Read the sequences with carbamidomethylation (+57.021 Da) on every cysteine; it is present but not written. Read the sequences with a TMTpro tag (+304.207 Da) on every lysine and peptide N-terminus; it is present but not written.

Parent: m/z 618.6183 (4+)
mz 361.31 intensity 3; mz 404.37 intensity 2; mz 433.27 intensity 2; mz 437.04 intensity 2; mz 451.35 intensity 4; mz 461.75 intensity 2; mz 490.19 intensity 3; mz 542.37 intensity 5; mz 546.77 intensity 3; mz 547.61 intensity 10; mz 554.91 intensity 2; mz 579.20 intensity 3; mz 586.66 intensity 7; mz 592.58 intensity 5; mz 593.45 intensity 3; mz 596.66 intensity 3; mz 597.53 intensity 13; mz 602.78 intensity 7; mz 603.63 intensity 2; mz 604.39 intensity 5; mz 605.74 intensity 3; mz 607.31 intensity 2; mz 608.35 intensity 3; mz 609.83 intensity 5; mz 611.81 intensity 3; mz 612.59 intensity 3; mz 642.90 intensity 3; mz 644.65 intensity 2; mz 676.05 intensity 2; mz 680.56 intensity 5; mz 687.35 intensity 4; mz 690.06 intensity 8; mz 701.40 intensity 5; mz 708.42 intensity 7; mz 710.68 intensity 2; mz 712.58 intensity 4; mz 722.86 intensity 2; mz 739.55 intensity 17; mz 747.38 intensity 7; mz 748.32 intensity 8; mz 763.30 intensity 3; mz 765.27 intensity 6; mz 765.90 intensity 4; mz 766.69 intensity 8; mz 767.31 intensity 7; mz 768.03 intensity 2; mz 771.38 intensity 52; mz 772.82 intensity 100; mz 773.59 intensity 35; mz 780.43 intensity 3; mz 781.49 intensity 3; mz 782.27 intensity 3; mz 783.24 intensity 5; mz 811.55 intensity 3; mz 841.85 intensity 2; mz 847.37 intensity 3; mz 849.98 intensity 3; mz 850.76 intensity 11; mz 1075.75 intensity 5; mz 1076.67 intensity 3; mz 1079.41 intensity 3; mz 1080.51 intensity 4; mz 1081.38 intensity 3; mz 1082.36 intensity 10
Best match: QLKDEGASLAENKR (prob. 99%)
Error: +4.7 ppm
Protein match: Tetratricopeptide repeat protein 33 (TTC33, Q6PID6)
Position in protein: 61-74
Precursor neutral mass: 2470.444 Da
Stretches of unproven order: L2-D4, E5-A10, E11-N12
Fragment annotation: 433.27: b1, 547.61: b4(2+), 607.31: y2, 690.06: y10(2+), 766.69: b13(3+), 850.76: y4

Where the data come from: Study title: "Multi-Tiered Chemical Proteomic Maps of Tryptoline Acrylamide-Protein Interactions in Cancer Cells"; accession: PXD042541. Source organism: Homo sapiens. Sample conditions: strain: Ramos; material: cells. Digest: trypsin. Tandem mass spectra were obtained by CID. Fragment masses are of low resolution, good to about 0.5 m/z.